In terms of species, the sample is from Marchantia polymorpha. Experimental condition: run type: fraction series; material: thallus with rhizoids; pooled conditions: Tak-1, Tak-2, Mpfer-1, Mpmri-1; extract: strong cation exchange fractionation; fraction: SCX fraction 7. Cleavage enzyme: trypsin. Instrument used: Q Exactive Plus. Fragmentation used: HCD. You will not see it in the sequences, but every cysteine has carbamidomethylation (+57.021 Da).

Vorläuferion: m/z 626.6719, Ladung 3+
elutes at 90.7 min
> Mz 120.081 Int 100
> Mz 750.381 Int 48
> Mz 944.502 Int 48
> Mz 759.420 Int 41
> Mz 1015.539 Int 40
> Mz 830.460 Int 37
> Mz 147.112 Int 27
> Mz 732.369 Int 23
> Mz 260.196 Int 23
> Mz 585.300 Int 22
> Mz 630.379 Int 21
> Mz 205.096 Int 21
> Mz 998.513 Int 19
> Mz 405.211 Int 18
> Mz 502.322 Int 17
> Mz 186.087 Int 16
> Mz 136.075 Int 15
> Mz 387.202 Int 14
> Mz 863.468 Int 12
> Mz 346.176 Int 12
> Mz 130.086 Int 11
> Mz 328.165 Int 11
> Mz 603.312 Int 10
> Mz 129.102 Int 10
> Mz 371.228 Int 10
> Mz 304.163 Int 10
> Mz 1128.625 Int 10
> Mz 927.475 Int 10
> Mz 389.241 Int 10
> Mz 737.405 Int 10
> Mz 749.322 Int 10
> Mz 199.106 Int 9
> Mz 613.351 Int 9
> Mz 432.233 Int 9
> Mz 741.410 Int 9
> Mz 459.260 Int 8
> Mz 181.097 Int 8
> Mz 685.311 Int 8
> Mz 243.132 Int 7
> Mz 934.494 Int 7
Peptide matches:
- FGVTPTFLANAEQLEIK, almost certain
Mods: none
Elemental formula: C87H136N20O26
Calculated monoisotopic mass: 1876.9935 Da
Bonds covered: 14 of 16
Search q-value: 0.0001
Protein: glutamate synthase (ferredoxin) (AXG93_3217s1470, A0A176VWF3)
Location: 1071-1087
Protein's organism: Marchantia polymorpha
Measured neutral mass: 1876.994 Da
Order not fixed by the main ion series: F1-G2, P5-T6
Annotated peaks: 120.081 imm F | 129.102 y1-H2O+ | 130.086 y1-NH3+ | 147.112 y1+ | 181.097 int TP-H2O | 186.087 int AN | 199.106 int TP | 205.096 b2+ | 243.132 int LE | 260.196 y2+ | 304.163 b3+ | 328.165 int PTF-H2O | 346.176 int PTF | 371.228 y3-H2O+ | 387.202 b4-H2O+ | 389.241 y3+ | 405.211 b4+ | 459.260 int PTFL | 502.322 y4+ | 585.300 b6-H2O+ | 603.312 b6+ | 613.351 y5-NH3+ | 630.379 y5+ | 732.369 b7-H2O+ | 737.405 y13++ | 741.410 y6-H2O+ | 750.381 b7+ | 759.420 y6+ | 830.460 y7+ | 863.468 b8+ | 927.475 y8-NH3+ | 934.494 b9+ | 944.502 y8+ | 998.513 y9-NH3+ | 1015.539 y9+ | 1128.625 y10+